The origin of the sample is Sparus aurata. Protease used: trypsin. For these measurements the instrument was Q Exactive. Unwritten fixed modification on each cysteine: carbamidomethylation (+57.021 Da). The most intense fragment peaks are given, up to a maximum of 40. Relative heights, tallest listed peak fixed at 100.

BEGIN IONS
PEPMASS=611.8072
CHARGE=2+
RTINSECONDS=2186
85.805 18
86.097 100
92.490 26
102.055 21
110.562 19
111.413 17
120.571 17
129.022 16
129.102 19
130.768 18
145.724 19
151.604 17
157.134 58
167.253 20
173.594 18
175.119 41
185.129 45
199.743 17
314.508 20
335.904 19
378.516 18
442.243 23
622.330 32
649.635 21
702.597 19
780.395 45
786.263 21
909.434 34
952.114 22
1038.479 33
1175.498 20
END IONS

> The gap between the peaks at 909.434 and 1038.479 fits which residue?
The residue matching the gap of 129.045 is glutamate (E), residue mass 129.043.

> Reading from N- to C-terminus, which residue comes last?
That is arginine (R).

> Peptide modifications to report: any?
No, none.

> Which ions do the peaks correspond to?
ion	m/z
y(1) +R	175.119
y(5)	622.330
y(7) +SA	780.395
y(8) +E	909.434
y(9) +E	1038.479
b(2) +LA	185.129
a(2)	157.134
L/I immonium	86.097
E immonium	102.055

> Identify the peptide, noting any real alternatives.
LAEESANAYVR - 0.99

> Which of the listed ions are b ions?
b2.

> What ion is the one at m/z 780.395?
The peak at m/z 780.395 belongs to y(7), i.e. the last 7 residues (SANAYVR), charge 1+.

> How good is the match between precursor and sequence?
Against the calculated m/z of 611.8068, the error is +0.7 ppm.

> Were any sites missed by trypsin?
No missed sites.